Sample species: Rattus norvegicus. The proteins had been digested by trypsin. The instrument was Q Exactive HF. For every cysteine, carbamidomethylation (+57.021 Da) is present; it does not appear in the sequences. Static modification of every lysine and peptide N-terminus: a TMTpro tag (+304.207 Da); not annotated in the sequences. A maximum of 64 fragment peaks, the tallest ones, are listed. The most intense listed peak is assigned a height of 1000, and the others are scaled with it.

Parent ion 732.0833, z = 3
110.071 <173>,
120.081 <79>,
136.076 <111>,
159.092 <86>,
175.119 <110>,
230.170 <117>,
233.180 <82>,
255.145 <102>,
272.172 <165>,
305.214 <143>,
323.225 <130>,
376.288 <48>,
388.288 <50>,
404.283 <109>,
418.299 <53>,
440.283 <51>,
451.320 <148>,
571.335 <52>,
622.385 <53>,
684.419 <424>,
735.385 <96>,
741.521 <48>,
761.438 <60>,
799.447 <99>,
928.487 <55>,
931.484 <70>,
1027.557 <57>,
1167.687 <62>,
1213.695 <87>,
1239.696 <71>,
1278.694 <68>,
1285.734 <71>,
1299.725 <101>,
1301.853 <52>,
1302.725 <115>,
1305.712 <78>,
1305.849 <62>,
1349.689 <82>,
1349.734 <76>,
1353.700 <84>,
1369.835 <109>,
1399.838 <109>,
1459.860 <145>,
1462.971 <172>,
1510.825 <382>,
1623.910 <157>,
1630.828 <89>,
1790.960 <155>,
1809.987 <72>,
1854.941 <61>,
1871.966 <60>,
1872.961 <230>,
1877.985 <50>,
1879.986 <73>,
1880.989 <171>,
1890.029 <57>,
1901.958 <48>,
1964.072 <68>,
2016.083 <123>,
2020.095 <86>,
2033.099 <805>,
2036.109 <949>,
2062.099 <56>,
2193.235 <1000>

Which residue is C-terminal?
That is arginine (R).

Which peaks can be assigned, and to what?
175.119 [y1 +R], 272.172 [y2 +P], 571.335 [y4 +WI], 684.419 [y5 +I], 799.447 [y6 +D], 928.487 [y7 +E], 1027.557 [y8 +V], 1459.860 [y9 +K], 1790.960 [y12 +SED], 404.283 [b1 +V], 735.385 [b4 +SED], 1167.687 [b5 +K], 1510.825 [b8 +VED], 1623.910 [b9 +I], 1809.987 [b10 +W], 255.145 [y2-17], 376.288 [a1], 159.092 [imm W], 305.214 [cleaved tag]

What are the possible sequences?
VSEDKVEDIWIPR 0.99

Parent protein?
ArfGAP with RhoGAP domain, ankyrin repeat and PH domain 2 (Arap2, A0ABK0LIB6), residues 384 to 396.

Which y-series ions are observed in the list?
y1, y2, y4, y5, y6, y7, y8, y9 and y12.